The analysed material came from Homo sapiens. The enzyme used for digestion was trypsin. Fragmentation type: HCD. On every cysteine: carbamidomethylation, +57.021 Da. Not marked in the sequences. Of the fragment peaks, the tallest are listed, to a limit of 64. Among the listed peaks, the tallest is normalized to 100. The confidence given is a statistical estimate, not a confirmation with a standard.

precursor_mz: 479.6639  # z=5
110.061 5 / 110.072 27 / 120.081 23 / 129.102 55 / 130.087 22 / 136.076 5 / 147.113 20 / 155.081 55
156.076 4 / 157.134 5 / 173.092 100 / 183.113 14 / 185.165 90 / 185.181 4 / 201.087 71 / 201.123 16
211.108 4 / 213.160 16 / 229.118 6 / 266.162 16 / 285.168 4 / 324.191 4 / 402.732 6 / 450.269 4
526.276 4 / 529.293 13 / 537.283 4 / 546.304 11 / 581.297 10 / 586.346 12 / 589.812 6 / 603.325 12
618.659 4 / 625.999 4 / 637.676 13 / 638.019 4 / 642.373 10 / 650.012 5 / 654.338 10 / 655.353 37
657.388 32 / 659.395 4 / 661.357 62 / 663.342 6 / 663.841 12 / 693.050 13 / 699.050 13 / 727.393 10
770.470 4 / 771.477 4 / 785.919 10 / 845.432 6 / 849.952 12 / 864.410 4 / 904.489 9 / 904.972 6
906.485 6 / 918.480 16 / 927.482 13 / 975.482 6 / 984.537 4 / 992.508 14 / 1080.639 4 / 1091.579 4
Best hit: AEVIAGRMLKFSVFYRNQHK, 99%
Molecular formula: C109H172N32O27S
Precursor mass error: +1.7 ppm
Bond coverage: 12 of 19
Source protein: Phytanoyl-CoA hydroxylase-interacting protein-like (PHYHIPL, Q96FC7)
Order not fixed by the main ion series: A1-E2, G6-L9, Y15-R16, N17-H19
Assignments: imm H at 110.072, imm F at 120.081, y1-H2O at 129.102, y1-NH3 at 130.087, imm Y at 136.076, y1 at 147.113, a2 at 173.092, int VI-CO at 185.165, b2 at 201.087, int EV-CO at 201.123, int EV-H2O at 211.108, int VI at 213.160, int EV at 229.118, y2-H2O at 266.162, int AGR at 285.168, y4 at 526.276, y9-NH3^2+ at 581.297, y9^2+ at 589.812, y15^3+ at 637.676, y10-H2O^2+ at 654.338, y16^3+ at 661.357, y10^2+ at 663.342, y17^3+ at 699.050, y11^2+ at 727.393, y6 at 845.432, y7-NH3 at 975.482, y7 at 992.508, y8 at 1091.579